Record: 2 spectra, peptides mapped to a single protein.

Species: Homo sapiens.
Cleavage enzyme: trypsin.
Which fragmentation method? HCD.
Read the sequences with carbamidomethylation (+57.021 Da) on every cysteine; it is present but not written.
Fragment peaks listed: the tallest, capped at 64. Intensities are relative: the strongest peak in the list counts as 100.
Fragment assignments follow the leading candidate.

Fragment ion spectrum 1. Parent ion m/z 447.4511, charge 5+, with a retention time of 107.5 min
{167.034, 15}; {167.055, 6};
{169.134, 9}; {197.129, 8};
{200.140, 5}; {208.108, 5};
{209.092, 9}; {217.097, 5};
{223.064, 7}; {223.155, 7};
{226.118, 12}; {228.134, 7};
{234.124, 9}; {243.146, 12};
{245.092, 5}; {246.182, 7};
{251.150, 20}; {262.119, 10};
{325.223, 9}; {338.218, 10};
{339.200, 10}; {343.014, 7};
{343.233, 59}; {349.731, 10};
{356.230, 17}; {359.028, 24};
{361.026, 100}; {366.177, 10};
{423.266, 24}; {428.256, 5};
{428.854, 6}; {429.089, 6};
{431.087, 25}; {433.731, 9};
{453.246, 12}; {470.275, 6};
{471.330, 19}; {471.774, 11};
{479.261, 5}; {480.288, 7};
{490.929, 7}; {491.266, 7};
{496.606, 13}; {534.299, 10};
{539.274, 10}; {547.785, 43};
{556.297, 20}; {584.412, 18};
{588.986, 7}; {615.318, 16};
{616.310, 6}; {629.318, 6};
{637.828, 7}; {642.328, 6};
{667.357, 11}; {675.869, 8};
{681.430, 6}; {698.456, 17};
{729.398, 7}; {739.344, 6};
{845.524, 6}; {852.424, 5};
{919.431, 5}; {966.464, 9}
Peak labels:
m/z 246.182: y(2)
m/z 343.233: y(3)
m/z 471.330: y(4)
m/z 584.412: y(5)
m/z 698.456: y(6)
m/z 349.731: y(6)(2+)
m/z 845.524: y(7)
m/z 423.266: y(7)(2+)
m/z 480.288: y(8)(2+)
m/z 675.869: y(11)(2+)
m/z 496.606: y(12)(3+)
m/z 534.299: y(13)(3+)
m/z 243.146: b(2)
m/z 356.230: b(3)
m/z 470.275: b(4)
m/z 556.297: b(9)(2+)
m/z 637.828: b(10)(2+)
m/z 325.223: y(3)-18
m/z 681.430: y(6)-17
m/z 471.774: y(8)-17(2+)
m/z 667.357: y(11)-17(2+)
m/z 226.118: b(2)-17
m/z 338.218: b(3)-18
m/z 339.200: b(3)-17
m/z 453.246: b(4)-17
m/z 616.310: b(5)-17
m/z 729.398: b(6)-17
m/z 433.731: b(7)-17(2+)
m/z 547.785: b(9)-17(2+)
m/z 629.318: b(10)-17(2+)
m/z 169.134: int PV-28
m/z 197.129: int PV
m/z 200.140: int NL-28
m/z 223.155: int LH-28
m/z 228.134: int NL
m/z 234.124: int NF-28
m/z 251.150: int LH
m/z 262.119: int NF
m/z 366.177: int HLD
m/z 479.261: int LHLD
Possible peptides:
1. KNLNYLHLDYNFNLKPVK, 0.99

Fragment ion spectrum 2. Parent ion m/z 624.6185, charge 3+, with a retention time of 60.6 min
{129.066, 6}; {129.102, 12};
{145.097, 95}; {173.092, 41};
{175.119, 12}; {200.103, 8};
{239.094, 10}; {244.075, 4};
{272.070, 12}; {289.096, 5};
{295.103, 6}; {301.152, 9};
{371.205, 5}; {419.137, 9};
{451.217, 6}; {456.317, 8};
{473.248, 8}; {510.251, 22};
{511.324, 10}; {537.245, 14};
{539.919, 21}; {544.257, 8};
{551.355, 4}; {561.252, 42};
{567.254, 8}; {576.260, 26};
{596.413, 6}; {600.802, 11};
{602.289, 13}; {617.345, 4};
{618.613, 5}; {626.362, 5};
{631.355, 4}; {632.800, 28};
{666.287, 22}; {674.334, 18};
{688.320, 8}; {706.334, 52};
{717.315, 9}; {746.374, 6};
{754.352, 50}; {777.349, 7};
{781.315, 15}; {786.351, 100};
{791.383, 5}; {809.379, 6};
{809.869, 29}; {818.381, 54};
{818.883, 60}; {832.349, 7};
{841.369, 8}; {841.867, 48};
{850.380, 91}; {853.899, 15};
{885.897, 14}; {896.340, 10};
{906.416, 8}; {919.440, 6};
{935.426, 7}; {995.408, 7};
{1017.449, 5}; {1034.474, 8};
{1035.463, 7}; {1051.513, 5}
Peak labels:
m/z 175.119: y(1)
m/z 537.245: y(4)
m/z 666.287: y(5)
m/z 781.315: y(6)
m/z 896.340: y(7)
m/z 995.408: y(8)
m/z 576.260: y(9)(2+)
m/z 632.800: y(10)(2+)
m/z 706.334: y(11)(2+)
m/z 786.351: y(12)(2+)
m/z 850.380: y(13)(2+)
m/z 885.897: y(14)(2+)
m/z 173.092: b(2)
m/z 301.152: b(3)
m/z 473.248: y(4)-64
m/z 602.289: y(5)-64
m/z 717.315: y(6)-64
m/z 832.349: y(7)-64
m/z 544.257: y(9)-64(2+)
m/z 567.254: y(9)-18(2+)
m/z 600.802: y(10)-64(2+)
m/z 674.334: y(11)-64(2+)
m/z 754.352: y(12)-64(2+)
m/z 777.349: y(12)-18(2+)
m/z 818.381: y(13)-64(2+)
m/z 841.369: y(13)-18(2+)
m/z 841.867: y(13)-17(2+)
m/z 853.899: y(14)-64(2+)
m/z 145.097: a(2)
m/z 618.613: parent-18(3+)
m/z 200.103: int AQ
m/z 289.096: int QC
m/z 371.205: int RVD
m/z 818.883: y(13)-64(2+) M+1
Possible peptides:
1. TAQCFLRVDDESM(+15.99)QR, 0.99

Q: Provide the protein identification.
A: Pre-mRNA-processing-splicing factor 8 (PRPF8, Q6P2Q9).